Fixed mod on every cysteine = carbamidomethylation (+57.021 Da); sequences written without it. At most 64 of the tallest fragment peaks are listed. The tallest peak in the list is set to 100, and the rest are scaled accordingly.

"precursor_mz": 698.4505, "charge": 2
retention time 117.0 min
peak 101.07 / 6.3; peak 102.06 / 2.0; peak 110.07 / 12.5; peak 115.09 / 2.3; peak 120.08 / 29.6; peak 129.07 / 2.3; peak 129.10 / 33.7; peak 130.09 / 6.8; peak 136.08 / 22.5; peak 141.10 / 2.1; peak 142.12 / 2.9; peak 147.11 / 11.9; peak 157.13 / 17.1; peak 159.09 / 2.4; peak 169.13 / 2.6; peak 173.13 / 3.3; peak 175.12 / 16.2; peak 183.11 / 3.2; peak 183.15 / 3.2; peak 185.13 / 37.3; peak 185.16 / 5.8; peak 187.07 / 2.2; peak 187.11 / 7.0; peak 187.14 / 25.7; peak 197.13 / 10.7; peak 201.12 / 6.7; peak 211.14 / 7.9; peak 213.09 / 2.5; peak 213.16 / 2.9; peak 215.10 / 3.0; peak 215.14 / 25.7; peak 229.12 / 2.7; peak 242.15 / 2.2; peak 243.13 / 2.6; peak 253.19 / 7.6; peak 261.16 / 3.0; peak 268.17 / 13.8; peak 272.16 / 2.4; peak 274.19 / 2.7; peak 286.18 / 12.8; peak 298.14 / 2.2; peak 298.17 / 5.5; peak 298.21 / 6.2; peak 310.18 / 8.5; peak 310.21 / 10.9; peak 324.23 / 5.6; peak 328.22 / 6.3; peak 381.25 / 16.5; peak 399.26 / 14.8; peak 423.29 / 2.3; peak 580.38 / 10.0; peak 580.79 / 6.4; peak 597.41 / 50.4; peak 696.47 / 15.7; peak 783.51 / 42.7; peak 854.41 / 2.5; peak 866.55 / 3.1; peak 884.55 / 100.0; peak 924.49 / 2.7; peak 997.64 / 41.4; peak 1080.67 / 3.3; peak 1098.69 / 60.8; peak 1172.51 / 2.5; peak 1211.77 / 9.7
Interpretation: IAITLTSVPLIVR
Certainty: 0.99
Monoisotopic mass: 1394.8861 Da
Explained intensity: 74%
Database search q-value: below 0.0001
Organism: Mytilus edulis
Neutral mass: 1394.886 Da
Order taken from the database: I1-A2, P9-I11
Identified fragments: 157.13 a2, 169.13 internal VP-CO, 175.12 y1, 183.15 internal PL-CO, 185.13 b2, 185.16 internal IV-CO, 187.11 internal SV, 187.14 internal IT-CO, 197.13 internal VP, 211.14 internal PL, 213.16 internal IV, 215.14 internal IT, 268.17 internal AIT-H2O, 274.19 y2, 286.18 internal AIT, 298.21 b3, 310.21 internal VPL, 324.23 internal PLI, 328.22 internal ITL, 381.25 b4-H2O, 399.26 b4, 423.29 internal VPLI, 580.38 y5-NH3, 597.41 y5, 696.47 y6, 783.51 y7, 866.55 y8-H2O, 884.55 y8, 997.64 y9, 1080.67 y10-H2O, 1098.69 y10, 1211.77 y11

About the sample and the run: The sample was obtained from Mytilus edulis. Sample conditions: material: digestive gland mitochondria; extract: phosphoprotein enrichment; treatment: normoxic control. Protease used: trypsin. Data acquired on Q Exactive.